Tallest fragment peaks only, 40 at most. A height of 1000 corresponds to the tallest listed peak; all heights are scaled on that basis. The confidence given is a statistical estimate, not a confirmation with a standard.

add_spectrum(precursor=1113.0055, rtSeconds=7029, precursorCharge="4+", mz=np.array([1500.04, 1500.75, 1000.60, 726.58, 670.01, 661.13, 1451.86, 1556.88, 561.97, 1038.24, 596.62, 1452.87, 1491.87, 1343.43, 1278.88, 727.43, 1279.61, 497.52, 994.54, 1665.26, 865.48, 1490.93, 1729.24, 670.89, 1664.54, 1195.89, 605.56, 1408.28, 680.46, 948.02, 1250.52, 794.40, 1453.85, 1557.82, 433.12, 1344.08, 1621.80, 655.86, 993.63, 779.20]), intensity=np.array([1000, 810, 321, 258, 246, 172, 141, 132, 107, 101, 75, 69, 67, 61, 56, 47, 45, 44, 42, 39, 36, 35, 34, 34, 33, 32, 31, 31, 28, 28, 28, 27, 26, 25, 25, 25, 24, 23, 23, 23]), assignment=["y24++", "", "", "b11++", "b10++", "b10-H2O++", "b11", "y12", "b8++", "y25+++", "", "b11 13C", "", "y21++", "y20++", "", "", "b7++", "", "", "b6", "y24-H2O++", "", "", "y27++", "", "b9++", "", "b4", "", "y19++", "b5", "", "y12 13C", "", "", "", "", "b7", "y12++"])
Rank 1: (+229.16)-LHEANAQESEIPSEEGYC(+57.02)DFNSRPNENSYC(+57.02)YQLLR [0.90]
Modifications: a TMT 6/10/11-plex tag on the N-terminus, carbamidomethylation on C18 and carbamidomethylation on C30
Theoretical neutral mass: 4447.9913 Da
Intensity explained: 61%
Species: Homo sapiens
Observed mass: 4447.993 Da
Order taken from the database: L1-A4, P12-E14, Y17-R23, P24-R35

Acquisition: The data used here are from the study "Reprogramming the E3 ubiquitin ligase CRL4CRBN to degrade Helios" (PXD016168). In terms of species, the sample is from Homo sapiens. Experimental condition: run type: fraction series; strain: Jurkat; material: cells; health: T-cell acute lymphoblastic leukemia cell line; time: 4 hours; tmt channels: vehicle (DMSO) x3, ALV1 1 µM, ALV2 1 µM; fraction: 24. Digestion: trypsin. Note that the data were acquired on Orbitrap Fusion Lumos with CID fragmentation. The fragment scans are low resolution (about ±0.5 m/z).